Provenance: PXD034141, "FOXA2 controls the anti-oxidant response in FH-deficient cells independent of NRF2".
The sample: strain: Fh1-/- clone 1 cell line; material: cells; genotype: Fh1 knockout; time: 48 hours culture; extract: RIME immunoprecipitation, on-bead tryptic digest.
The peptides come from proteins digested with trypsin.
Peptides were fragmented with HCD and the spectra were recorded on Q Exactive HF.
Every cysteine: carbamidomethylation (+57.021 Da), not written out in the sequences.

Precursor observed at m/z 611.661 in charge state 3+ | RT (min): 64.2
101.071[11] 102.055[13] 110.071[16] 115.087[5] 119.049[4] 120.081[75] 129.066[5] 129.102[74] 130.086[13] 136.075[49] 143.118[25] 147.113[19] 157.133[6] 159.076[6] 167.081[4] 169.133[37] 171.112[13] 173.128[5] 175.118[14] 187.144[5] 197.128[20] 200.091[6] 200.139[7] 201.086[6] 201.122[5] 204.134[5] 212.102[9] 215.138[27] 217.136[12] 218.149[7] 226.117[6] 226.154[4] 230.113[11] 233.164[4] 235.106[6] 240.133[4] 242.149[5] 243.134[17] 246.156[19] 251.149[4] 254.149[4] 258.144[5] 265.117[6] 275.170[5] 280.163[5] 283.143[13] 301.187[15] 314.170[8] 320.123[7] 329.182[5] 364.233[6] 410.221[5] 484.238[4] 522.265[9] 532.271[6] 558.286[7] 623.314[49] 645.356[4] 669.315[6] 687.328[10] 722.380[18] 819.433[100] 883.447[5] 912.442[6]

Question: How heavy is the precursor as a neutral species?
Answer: The expression (m/z − 1.00728) × 3 evaluates to 1831.961 Da.

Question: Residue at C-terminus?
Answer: The residue is arginine (R).

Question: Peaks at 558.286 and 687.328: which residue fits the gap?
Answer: The gap equals 129.042 and corresponds to glutamate (E), which has a residue mass of 129.043.

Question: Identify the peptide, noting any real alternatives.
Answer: AVTQSAEITIPVTFEAR (almost certain, 99%)

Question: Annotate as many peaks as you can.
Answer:
imm(Q)	101.071
imm(E)	102.055
imm(F)	120.081
a2	143.118
SA internal	159.076
PV-CO internal	169.133
b2	171.112
VT-CO internal	173.128
y1	175.118
IT-CO internal	187.144
PV internal	197.128
AE internal	201.086
VT internal	201.122
TQ-H2O internal	212.102
IT internal	215.138
TQ internal	230.113
EI internal	243.134
y2	246.156
b3-H2O	254.149
AEI internal	314.170
VTQ internal	329.182
y7++	410.221
y4	522.265
b6	558.286
y5	623.314
b7-H2O	669.315
b7	687.328
y6	722.380
y7	819.433
b9-H2O	883.447

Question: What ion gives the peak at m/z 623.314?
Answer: For m/z 623.314, the assignment is y5: the last 5 residues (TFEAR), charge 1+.

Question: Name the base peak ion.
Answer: m/z 819.433 is assigned as y7, that is, the last 7 residues (PVTFEAR), charge 1+.

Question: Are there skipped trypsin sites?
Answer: Zero missed sites.